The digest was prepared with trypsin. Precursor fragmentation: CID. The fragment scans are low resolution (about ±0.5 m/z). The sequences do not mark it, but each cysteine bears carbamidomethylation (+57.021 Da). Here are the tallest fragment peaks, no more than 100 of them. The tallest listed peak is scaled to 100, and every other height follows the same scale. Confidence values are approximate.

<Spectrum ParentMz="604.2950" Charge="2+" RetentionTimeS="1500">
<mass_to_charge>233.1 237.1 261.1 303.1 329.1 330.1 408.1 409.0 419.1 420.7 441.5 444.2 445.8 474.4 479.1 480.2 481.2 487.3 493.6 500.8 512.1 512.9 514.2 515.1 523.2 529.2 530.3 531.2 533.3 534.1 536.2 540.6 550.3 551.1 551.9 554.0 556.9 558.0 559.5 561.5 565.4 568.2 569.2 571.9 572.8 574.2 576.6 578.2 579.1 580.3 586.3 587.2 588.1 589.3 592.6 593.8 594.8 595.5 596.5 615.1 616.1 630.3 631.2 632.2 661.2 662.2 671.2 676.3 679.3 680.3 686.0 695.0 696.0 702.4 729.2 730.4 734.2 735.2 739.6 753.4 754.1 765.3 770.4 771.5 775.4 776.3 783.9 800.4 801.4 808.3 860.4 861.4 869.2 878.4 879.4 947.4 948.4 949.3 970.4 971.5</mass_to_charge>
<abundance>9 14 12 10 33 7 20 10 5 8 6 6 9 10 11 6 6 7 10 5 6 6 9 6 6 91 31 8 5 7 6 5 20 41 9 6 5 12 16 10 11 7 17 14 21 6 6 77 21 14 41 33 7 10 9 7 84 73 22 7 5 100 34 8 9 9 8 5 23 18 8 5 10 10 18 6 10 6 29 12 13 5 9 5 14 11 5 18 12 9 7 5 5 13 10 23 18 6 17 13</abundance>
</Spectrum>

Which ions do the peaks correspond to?
303.1 (y2) | 529.2 (y4) | 630.3 (y5) | 729.2 (y6) | 800.4 (y7) | 947.4 (y8) | 474.4 (y8^2+) | 261.1 (b2) | 408.1 (b3) | 479.1 (b4) | 578.2 (b5) | 679.3 (b6) | 512.1 (y4-NH3) | 661.2 (b6-H2O) | 233.1 (a2) | 595.5 (p-H2O^2+) | 530.3 (y4 iso1) | 579.1 (b5 iso1) | 631.2 (y5 iso1) | 730.4 (y6 iso1)

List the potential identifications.
M(ox)IM(ox)AVTPEQR, probability 99%